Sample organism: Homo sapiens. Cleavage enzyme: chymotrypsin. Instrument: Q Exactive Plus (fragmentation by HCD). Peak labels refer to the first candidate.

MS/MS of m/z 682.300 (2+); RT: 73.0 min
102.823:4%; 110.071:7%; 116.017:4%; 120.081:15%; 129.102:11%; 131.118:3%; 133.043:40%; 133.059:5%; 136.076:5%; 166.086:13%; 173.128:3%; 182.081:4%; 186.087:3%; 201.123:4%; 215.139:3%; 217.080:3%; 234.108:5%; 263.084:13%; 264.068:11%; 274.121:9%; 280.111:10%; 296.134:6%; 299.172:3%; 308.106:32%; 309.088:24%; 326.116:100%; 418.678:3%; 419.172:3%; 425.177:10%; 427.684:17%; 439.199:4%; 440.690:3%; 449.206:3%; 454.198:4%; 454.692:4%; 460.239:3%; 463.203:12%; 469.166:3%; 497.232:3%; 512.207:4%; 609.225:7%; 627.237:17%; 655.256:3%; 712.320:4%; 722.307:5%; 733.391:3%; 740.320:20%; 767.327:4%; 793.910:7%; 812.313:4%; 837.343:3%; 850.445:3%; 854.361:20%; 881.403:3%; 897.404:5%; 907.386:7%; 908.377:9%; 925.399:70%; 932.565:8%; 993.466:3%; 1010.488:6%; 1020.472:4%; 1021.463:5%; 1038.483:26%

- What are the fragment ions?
  y1 +F 166.086
y2 +C(cam) 326.116
y3 +I 439.199
b3 +TGH 296.134
b4 +E 425.177
b5 +S 512.207
b6 +D 627.237
b7 +I 740.320
b8 +N 854.361
b8(2+) 427.684
b9 +A 925.399
b9(2+) 463.203
b10 +I 1038.483
y2-H2O 308.106
b6-H2O 609.225
b7-H2O 722.307
b8-NH3 837.343
b8-H2O(2+) 418.678
b8-NH3(2+) 419.172
b9-H2O 907.386
b9-NH3 908.377
b9-H2O(2+) 454.198
b9-NH3(2+) 454.692
b10-H2O 1020.472
b10-NH3 1021.463
a7 712.320
a9 897.404
a10 1010.488
int(NA) 186.087
int(ES) 217.080
int(IC(cam)) 274.121
int(INA) 299.172
int(HESD) 469.166
immonium H 110.071
immonium F 120.081
immonium C(cam) 133.043

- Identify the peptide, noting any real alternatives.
  TGHESDINAIC(cam)F, firm, 99%

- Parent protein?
  Guanine nucleotide-binding protein G(I)/G(S)/G(T) subunit beta-3 (GNB3, P16520), residues 223 to 234 (not unique: other genes encoding it, 1).